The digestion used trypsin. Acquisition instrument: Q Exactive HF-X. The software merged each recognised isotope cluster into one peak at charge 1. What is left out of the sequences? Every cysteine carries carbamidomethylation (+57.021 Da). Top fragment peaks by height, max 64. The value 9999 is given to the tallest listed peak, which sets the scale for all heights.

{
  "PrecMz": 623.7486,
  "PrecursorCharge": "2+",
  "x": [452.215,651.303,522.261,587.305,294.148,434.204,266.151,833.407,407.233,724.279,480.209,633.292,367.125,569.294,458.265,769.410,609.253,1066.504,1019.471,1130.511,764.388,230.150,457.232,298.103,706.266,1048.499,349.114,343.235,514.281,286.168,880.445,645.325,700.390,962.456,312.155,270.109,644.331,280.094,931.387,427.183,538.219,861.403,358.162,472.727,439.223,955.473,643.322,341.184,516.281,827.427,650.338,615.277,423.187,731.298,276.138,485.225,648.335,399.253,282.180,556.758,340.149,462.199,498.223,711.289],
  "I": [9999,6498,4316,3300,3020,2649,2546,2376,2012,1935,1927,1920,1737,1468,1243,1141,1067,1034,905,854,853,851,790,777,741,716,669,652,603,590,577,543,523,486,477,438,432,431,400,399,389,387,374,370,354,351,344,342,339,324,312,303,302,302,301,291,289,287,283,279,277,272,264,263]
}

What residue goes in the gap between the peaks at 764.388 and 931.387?
Between the peaks lies a gap of 166.999, matching serine (S) with phosphorylation, for which the residue mass is 166.998.

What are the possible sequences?
  EGES(+79.97)LEDLM(+15.99)K	0.99

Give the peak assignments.
651.303: y5; 522.261: y4; 587.305: y5-CH4SO; 294.148: y2; 833.407: y7-H3PO4; 407.233: y3; 633.292: y5-H2O; 458.265: y4-CH4SO; 1019.471: y9-H3PO4; 764.388: y6; 230.150: y2-CH4SO; 298.103: b3-H2O; 343.235: y3-CH4SO; 700.390: y6-CH4SO; 962.456: y8-H3PO4; 931.387: y7; 358.162: internal-LED; 276.138: y2-H2O; 340.149: internal-LED-H2O; 498.223: b5-H3PO4